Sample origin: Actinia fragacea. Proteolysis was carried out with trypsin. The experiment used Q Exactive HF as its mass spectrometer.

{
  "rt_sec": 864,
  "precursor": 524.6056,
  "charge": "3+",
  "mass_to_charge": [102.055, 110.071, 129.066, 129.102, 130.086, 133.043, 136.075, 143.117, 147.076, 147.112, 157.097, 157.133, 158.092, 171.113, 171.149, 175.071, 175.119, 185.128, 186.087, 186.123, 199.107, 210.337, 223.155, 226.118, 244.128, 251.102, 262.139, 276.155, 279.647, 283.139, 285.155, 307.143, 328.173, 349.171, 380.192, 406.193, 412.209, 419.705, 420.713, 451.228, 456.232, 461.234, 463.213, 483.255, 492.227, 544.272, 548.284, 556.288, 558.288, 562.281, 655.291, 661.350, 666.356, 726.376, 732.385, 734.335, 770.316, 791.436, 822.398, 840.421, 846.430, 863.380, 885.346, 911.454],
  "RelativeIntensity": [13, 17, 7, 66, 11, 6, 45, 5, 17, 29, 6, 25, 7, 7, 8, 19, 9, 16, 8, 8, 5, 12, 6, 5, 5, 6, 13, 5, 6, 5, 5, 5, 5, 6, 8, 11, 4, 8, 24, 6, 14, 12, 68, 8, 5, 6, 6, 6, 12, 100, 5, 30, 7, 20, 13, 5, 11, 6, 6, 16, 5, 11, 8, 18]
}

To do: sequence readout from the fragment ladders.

Precursor m/z 524.6056 at 3+ works out to 1570.795 Da neutral mass.

y series read C-terminus first; origin at water plus a proton (19.018):
y1 147.112: +128.094 = K
y2 262.139: +115.027 = D
y3 349.171: +87.032 = S
y4 406.193: +57.022 = G
y5 463.213: +57.020 = G
y6 562.281: +99.068 = V
y7 661.350: +99.069 = V
y8 732.385: +71.035 = A
y9 846.430: +114.045 = N
Remaining mass between the last y ion and MH+: 725.37 = a stretch that the mass alone does not identify

b ions: N-terminus first, starting mass one proton (1.007):
b2 175.071: +174.064 = tentatively S + S
b? 461.234: +286.163 = a stretch that the mass alone does not identify
b? 558.288: +97.054 = P
b? 726.376: +168.088 = tentatively A + P, order unknown
b? 840.421: +114.045 = N
b? 911.454: +71.033 = A

Sequence with mass gaps: (174.064 Da)(286.163 Da)P(168.088 Da)NAVVGGSDK.

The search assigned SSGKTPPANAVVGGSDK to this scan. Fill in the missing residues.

Gap 174.064 -> SS (174.064)
Gap 286.163 -> GKT (286.164)
Gap 168.088 -> PA (168.090)
Whole peptide: calculated 1570.795 Da, measured 1570.795.

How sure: 0.99
Annotated peaks: 129.102 = y1-H2O; 130.086 = y1-NH3; 143.117 = int. AV-CO; 147.076 = a2; 147.112 = y1; 157.097 = int. VG; 158.092 = int. AN-CO; 171.113 = int. AV; 175.071 = b2; 186.087 = int. AN; 186.123 = int. GK; 199.107 = int. TP; 244.128 = y2-H2O; 262.139 = y2; 279.647 = b6++; 283.139 = int. PAN; 285.155 = int. NAV; 328.173 = b7++; 349.171 = y3; 380.192 = int. PPAN; 406.193 = y4; 420.713 = b9++; 451.228 = int. PPANA; 456.232 = b10++; 461.234 = b5; 463.213 = y5; 544.272 = y6-H2O; 556.288 = y12++; 558.288 = b6; 562.281 = y6; 661.350 = y7; 726.376 = b8; 732.385 = y8; 840.421 = b9; 846.430 = y9; 911.454 = b10
Likely also present: YDDYSEEK, 2+, precursor 524.71. Ions: 276.155 = y2; 492.227 = y4; 655.291 = y5; 770.316 = y6; 885.346 = y7